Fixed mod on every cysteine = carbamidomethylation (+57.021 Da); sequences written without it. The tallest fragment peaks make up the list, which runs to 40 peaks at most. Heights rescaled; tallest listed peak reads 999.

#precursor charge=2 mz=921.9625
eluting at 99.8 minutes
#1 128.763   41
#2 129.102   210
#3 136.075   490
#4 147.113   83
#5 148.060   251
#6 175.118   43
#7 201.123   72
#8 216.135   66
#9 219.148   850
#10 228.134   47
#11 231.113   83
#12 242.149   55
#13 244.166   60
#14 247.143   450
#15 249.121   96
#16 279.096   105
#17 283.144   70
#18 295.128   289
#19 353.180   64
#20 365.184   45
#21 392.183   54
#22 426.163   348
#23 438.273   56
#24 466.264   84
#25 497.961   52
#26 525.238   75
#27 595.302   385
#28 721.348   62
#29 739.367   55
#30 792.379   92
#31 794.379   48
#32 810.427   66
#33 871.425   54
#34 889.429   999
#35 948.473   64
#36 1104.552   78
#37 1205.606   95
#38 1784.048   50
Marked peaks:
136.075: imm(Y)
148.060: y1
216.135: internal SK
219.148: a2
247.143: b2
279.096: internal YD
295.128: y2
353.180: internal PPGT
392.183: internal YDL
426.163: internal FYD
466.264: internal PPGTI
525.238: b4
595.302: internal PPGTIE
721.348: b6-H2O
739.367: b6
792.379: y7
871.425: y8-H2O
889.429: y8
1104.552: y10
1205.606: b11
Peptide: VFYDLTSKPPGTIEFE
Certainty: very strong, 99%
Theoretical neutral mass: 1841.9087 Da

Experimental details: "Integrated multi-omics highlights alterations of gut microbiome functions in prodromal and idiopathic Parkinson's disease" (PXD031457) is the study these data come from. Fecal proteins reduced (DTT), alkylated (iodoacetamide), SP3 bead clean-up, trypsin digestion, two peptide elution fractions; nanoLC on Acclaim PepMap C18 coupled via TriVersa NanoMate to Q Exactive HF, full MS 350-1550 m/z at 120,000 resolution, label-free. Experimental condition: organism: human gut metagenome; material: feces. The proteins had been digested by trypsin. The instrument used was Q Exactive HF.